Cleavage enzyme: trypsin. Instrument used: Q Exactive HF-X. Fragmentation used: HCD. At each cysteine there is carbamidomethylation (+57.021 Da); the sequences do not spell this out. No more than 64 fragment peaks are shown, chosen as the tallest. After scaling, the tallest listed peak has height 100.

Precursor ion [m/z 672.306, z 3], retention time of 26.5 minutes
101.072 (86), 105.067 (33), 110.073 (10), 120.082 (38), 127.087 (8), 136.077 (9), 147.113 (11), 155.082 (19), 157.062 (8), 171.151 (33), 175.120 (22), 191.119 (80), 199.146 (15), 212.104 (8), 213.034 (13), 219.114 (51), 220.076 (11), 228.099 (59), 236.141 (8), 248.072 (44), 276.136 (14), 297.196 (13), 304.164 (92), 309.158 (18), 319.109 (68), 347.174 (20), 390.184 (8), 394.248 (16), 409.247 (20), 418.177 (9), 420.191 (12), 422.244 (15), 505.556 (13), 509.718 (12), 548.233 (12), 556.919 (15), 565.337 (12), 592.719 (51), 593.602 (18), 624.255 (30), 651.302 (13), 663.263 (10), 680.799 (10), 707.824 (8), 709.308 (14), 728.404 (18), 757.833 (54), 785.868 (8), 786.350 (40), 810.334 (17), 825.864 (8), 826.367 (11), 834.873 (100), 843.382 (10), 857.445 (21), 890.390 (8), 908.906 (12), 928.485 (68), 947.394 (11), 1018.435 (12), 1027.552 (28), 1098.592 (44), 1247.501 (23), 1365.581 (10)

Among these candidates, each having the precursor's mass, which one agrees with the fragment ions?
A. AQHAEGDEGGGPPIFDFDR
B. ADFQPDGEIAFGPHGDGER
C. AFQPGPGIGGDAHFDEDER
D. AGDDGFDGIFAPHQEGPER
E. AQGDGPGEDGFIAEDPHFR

C

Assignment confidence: almost certain, 99%
Fragment ions: 175.120 [y1], 304.164 [y2], 548.233 [y4], 663.263 [y5], 810.334 [y6], 947.394 [y7], 1018.435 [y8], 509.718 [y8++], 1247.501 [y11], 624.255 [y11++], 680.799 [y12++], 709.308 [y13++], 757.833 [y14++], 786.350 [y15++], 834.873 [y16++], 556.919 [y16+++], 219.114 [b2], 347.174 [b3], 825.864 [y16-H2O++], 890.390 [y17-NH3++], 191.119 [a2], 127.087 [int(PG-CO)], 155.082 [int(PG)], 212.104 [int(GPG)], 276.136 [int(FQ)], 309.158 [int(PGPG)], 422.244 [int(PGPGI)], 101.072 [immonium Q], 110.073 [immonium H], 120.082 [immonium F], 826.367 [y16-H2O++ isotope]